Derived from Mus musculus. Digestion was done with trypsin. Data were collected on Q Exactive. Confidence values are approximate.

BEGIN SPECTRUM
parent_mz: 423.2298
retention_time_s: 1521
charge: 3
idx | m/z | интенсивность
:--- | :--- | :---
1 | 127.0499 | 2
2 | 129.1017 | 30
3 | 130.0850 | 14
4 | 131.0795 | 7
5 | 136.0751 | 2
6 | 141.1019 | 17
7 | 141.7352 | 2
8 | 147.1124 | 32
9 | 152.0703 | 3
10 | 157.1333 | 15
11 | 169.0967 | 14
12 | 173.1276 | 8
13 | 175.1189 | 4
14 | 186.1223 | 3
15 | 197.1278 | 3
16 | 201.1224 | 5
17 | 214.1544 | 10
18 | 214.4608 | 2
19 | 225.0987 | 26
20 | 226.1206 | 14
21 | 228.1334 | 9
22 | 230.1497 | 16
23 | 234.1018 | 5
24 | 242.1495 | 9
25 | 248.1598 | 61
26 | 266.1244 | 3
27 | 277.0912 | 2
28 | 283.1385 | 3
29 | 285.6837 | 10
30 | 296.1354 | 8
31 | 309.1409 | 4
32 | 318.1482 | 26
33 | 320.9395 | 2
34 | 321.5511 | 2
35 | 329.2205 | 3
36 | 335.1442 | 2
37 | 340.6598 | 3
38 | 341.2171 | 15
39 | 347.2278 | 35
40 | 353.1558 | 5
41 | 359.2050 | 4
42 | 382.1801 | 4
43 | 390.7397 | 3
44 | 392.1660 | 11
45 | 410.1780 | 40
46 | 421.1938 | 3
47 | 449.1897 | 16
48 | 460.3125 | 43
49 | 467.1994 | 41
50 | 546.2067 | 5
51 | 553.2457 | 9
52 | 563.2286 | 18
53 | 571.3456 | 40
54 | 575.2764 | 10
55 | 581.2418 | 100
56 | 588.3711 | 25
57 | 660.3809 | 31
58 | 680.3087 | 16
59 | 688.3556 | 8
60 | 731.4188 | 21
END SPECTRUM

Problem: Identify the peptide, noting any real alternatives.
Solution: HSAGGGNVQIVTK
Match probability: 0.99
Close rivals: -

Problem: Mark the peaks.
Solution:
129.1017: y1-H2O
130.0850: y1-NH3
147.1124: y1
173.1276: int VT-CO
201.1224: int VT
214.1544: int QI-CO
225.0987: b2
228.1334: int VQ
230.1497: y2-H2O
234.1018: b6^2
242.1495: int QI
248.1598: y2
285.6837: y5-H2O^2
296.1354: b3
329.2205: y3-H2O
335.1442: b4-H2O
340.6598: b8^2
341.2171: int VQI
347.2278: y3
353.1558: b4
382.1801: a5
392.1660: b5-H2O
410.1780: b5
449.1897: b6-H2O
460.3125: y4
467.1994: b6
553.2457: a7
563.2286: b7-H2O
571.3456: y5-NH3
581.2418: b7
588.3711: y5
680.3087: b8

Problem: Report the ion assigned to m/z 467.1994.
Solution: The peak at m/z 467.1994 is the ion b6, which here means the first 6 residues (HSAGGG), charge 1+.